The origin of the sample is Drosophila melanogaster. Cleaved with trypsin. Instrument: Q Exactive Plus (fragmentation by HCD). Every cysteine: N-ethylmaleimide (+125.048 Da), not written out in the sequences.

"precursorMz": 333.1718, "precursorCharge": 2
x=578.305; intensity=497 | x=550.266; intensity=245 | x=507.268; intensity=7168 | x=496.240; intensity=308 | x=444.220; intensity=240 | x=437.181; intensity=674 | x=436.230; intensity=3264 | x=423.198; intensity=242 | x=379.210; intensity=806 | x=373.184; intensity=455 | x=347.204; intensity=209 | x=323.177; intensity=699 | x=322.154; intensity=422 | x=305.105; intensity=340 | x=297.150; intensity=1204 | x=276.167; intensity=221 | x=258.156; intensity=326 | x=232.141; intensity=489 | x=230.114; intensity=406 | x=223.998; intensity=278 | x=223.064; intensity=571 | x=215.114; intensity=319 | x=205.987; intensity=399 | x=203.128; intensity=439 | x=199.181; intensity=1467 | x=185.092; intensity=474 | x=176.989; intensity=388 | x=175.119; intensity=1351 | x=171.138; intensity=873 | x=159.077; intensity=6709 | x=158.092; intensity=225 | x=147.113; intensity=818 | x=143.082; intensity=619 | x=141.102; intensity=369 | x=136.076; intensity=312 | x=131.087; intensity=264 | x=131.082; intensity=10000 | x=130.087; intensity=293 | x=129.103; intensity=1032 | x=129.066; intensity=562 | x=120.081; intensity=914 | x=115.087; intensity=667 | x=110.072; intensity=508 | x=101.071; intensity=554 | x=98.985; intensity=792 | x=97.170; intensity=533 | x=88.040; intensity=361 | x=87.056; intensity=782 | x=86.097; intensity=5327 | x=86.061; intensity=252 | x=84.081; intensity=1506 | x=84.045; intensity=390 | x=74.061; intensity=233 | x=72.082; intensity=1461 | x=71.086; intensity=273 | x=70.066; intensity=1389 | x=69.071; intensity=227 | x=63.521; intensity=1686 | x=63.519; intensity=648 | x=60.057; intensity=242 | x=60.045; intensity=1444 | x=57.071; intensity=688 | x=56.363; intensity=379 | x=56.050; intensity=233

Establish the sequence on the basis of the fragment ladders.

From precursor m/z 333.1718 and charge 2+, the neutral mass comes to 664.329 Da.

The y ions, taken from the C-terminus, build up from water plus a proton (19.018):
y1 175.119: +156.101 = R
y2 232.141: +57.022 = G
y3 379.210: +147.069 = F
y4 436.230: +57.020 = G
y5 507.268: +71.038 = A
y6 578.305: +71.037 = A
Spacing between the final y ion and MH+: 87.03 = S

Reading the b ions from the N-terminus, with a proton (1.007) as the start:
b2 159.077: +158.070 = possibly A + S, or G + T
b3 230.114: +71.037 = A

Answer: the peptide is SAAGFGR, with calculated mass 664.329 Da.

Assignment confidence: high, 99%
Matched peaks:
60.045,a1
101.071,internal-AG-28
115.087,internal-AA-28
120.081,immonium F
129.066,internal-AG
131.082,a2
143.082,internal-AA
158.092,y1-17
159.077,b2
175.119,y1
215.114,y2-17
230.114,b3
232.141,y2
379.210,y3
436.230,y4
507.268,y5
578.305,y6